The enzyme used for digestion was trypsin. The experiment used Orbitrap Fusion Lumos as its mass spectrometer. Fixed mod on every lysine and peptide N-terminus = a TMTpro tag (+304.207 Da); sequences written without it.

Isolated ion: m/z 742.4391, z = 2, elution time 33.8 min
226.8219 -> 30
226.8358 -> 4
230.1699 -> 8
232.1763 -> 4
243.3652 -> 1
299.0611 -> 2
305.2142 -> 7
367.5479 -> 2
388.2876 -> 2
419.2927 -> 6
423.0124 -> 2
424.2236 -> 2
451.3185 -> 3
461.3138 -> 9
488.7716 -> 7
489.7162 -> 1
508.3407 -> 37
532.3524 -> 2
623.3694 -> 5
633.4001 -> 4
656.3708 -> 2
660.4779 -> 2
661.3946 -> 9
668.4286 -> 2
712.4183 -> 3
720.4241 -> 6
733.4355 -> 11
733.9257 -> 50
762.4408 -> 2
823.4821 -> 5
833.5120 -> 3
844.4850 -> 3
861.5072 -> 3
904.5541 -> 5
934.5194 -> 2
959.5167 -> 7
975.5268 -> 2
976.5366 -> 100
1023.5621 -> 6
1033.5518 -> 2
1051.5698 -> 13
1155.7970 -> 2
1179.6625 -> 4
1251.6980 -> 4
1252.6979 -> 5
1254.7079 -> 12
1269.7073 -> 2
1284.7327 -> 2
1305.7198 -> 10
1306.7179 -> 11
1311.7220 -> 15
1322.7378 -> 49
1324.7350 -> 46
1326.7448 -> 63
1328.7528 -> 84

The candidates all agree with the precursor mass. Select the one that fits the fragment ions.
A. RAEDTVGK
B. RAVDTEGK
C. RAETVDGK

Result: C, RAETVDGK.

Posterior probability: 0.99
Peak assignments:
m/z 451.3185: y1
m/z 508.3407: y2
m/z 623.3694: y3
m/z 823.4821: y5
m/z 1023.5621: y7
m/z 461.3138: b1
m/z 532.3524: b2
m/z 661.3946: b3
m/z 762.4408: b4
m/z 861.5072: b5
m/z 976.5366: b6
m/z 488.7716: b6++
m/z 1033.5518: b7
m/z 934.5194: y6-H2O
m/z 844.4850: b5-NH3
m/z 959.5167: b6-NH3
m/z 633.4001: a3
m/z 833.5120: a5
m/z 733.4355: p-H2O++
m/z 733.9257: p-NH3++
m/z 305.2142: cleaved tag